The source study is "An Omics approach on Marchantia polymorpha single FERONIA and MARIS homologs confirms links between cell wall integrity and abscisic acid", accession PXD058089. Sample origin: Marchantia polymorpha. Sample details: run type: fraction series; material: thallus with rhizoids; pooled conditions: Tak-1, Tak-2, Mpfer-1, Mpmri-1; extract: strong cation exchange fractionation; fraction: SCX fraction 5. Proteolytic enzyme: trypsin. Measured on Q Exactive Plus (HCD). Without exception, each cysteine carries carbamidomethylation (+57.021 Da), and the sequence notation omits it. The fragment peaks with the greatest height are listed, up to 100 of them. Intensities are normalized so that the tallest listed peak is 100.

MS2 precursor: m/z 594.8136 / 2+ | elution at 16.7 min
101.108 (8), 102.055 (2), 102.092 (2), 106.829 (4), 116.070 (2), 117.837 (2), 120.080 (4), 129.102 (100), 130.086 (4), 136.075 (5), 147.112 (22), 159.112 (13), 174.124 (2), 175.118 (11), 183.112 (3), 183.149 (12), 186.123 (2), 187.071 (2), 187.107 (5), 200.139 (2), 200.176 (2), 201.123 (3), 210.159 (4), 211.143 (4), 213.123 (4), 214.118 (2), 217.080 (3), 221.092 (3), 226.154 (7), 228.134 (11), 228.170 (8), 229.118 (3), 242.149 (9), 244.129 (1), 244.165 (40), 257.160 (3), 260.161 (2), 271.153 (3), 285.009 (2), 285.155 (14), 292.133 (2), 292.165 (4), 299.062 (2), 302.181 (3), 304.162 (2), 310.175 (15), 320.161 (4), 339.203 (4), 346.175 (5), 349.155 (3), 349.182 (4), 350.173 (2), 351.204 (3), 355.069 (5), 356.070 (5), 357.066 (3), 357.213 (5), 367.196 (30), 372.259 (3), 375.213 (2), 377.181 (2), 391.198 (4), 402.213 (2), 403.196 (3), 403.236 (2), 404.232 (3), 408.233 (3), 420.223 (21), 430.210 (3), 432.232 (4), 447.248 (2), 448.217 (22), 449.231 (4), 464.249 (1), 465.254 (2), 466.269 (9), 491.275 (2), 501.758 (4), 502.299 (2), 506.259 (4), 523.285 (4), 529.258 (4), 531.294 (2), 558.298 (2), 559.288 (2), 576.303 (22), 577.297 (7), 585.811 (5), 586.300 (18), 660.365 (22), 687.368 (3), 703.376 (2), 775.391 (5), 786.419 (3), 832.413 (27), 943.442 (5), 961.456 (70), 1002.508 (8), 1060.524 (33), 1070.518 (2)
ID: KVEGDGTVVER
Estimated confidence: 99%
Other contenders: none close
Elemental formula: C49H85N15O19; Calculated monoisotopic mass: 1187.6146 Da; Share of listed intensity explained: 31%; Cleavages seen: 8 of 10; Source protein: Uncharacterized protein (AXG93_203s1140, A0A176VIS7); Species: Marchantia polymorpha; Observed mass: 1187.613 Da
Assigned peaks: 175.118 -> y1 +R | 304.162 -> y2 +E | 502.299 -> y4 +VV | 660.365 -> y6 +GT | 775.391 -> y7 +D | 832.413 -> y8 +G | 961.456 -> y9 +E | 1060.524 -> y10 +V | 228.170 -> b2 +KV | 357.213 -> b3 +E | 529.258 -> b5 +GD | 943.442 -> y9-H2O | 210.159 -> b2-H2O | 211.143 -> b2-NH3 | 339.203 -> b3-H2O | 101.108 -> a1 | 200.176 -> a2 | 585.811 -> precursor-H2O 2+ | 586.300 -> precursor-NH3 2+ | 102.055 -> imm E